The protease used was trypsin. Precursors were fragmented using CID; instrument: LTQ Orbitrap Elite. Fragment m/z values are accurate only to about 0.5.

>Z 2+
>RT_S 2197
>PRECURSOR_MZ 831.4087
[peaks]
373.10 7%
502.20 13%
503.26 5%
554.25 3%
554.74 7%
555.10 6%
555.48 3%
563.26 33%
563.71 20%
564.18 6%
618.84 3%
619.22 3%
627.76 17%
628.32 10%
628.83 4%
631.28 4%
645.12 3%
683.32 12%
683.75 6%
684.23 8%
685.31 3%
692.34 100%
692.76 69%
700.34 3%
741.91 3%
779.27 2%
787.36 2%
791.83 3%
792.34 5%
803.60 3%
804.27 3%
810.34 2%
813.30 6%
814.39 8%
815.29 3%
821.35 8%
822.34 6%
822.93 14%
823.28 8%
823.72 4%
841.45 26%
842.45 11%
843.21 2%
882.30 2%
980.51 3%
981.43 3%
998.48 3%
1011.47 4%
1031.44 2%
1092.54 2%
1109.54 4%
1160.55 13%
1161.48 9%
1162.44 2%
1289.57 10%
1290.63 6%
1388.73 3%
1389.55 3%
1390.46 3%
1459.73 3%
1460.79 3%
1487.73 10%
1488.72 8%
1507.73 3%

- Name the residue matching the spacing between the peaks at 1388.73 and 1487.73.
  The distance between the peaks is 99.00, which fits the residue mass of valine (V), 99.07.

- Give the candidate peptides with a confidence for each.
  YDEEQRPIEEVVR (99%)

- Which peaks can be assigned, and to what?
  502.20,y4
631.28,y5
841.45,y7
563.26,y9++
627.76,y10++
692.34,y11++
821.35,b6
1031.44,b8
1160.55,b9
1289.57,b10
1388.73,b11
1487.73,b12
980.51,y8-NH3
683.32,y11-H2O++
804.27,b6-NH3
1459.73,a12
503.26,y4 isotope
822.34,b6 isotope
842.45,y7 isotope
1161.48,b9 isotope
1290.63,b10 isotope
1389.55,b11 isotope
1488.72,b12 isotope

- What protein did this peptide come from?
  Plasmid partitioning protein RepA (A4U53_34950, A0A179BAW2, Rhizobium leguminosarum), residues 186 to 198; the same sequence is also encoded elsewhere (other genes: 5).

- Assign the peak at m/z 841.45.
  The peak at m/z 841.45 is the ion y7, which here means the last 7 residues (PIEEVVR), charge 1+.

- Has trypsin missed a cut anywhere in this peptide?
  Missed sites: 0.